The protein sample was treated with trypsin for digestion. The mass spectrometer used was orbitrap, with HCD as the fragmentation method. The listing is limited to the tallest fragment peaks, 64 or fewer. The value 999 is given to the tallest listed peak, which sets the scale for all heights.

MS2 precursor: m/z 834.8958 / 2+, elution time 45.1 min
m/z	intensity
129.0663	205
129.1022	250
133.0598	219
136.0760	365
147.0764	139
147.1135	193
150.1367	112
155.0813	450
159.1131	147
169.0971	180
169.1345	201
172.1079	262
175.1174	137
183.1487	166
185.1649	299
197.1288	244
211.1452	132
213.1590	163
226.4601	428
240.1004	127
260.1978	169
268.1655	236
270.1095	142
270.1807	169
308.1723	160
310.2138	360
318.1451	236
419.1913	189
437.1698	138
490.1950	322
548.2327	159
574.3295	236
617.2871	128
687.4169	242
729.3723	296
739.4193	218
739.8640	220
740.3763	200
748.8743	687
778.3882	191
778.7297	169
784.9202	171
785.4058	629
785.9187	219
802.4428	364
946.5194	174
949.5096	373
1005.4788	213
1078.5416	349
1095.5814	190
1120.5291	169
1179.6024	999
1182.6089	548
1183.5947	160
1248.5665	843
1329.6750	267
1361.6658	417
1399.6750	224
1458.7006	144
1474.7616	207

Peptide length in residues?
Number of residues: 15.

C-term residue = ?
The residue is arginine (R).

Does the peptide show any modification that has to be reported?
No reportable modification.

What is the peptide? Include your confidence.
#1 GDPGYTEFDISQALR: 99%

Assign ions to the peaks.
{"y1": 175.1174, "y5": 574.3295, "y6": 687.4169, "y7": 802.4428, "y8": 949.5096, "y9": 1078.5416, "y10": 1179.6024, "y12": 1399.6750, "y13++": 748.8743, "b3": 270.1095, "b5": 490.1950, "y7-NH3": 785.4058, "y13-H2O++": 739.8640, "internal PGY": 318.1451, "internal PGYT": 419.1913, "internal PGYTE": 548.2327, "imm Y": 136.0760}

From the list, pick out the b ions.
b3 and b5.

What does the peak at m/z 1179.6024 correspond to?
m/z 1179.6024 = y10; the last 10 residues (TEFDISQALR), charge 1+.

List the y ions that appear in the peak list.
y1, y5, y6, y7, y8, y9, y10, y12 and y13.

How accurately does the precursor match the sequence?
With a calculated m/z of 834.8968, the error comes to -1.2 ppm.